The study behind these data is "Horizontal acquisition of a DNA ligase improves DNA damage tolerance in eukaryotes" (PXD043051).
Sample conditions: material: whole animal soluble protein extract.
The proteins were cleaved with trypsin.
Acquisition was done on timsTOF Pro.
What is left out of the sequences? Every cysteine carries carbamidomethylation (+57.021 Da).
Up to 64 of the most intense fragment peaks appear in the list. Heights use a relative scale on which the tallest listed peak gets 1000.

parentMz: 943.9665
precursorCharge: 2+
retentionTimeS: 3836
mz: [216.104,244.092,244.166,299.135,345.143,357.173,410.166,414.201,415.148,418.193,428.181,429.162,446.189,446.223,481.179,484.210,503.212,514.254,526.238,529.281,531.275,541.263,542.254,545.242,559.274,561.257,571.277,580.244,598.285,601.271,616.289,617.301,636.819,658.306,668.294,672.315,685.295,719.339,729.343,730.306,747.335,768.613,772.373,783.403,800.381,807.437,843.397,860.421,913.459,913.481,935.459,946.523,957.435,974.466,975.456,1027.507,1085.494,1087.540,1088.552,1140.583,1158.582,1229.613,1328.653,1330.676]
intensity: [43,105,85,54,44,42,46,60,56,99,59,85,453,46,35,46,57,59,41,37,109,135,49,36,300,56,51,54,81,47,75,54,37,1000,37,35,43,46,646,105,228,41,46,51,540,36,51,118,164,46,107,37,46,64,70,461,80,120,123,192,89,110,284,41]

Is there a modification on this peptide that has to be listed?
No modifications to list.

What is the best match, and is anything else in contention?
1. TTNEIGMLNLAAPDSDPK (very high)

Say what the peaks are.
244.092 -> int. NE; 244.166 -> y2+; 299.135 -> b3-H2O+; 345.143 -> int. TNE; 414.201 -> int. NEIG; 415.148 -> int. PDSD; 418.193 -> a4+; 428.181 -> b4-H2O+; 429.162 -> b4-NH3+; 446.189 -> b4+; 446.223 -> y4+; 514.254 -> y10++; 531.275 -> a5+; 541.263 -> b5-H2O+; 559.274 -> b5+; 561.257 -> y5+; 598.285 -> b6-H2O+; 616.289 -> b6+; 658.306 -> y6+; 719.339 -> a7+; 729.343 -> y7+; 730.306 -> b7-NH3+; 747.335 -> b7+; 800.381 -> y8+; 843.397 -> b8-NH3+; 860.421 -> b8+; 913.459 -> y9+; 935.459 -> precursor-NH3++; 957.435 -> b9-NH3+; 974.466 -> b9+; 1027.507 -> y10+; 1087.540 -> b10+; 1088.552 -> b10+ isotope; 1140.583 -> y11+; 1158.582 -> b11+; 1229.613 -> b12+; 1328.653 -> y13+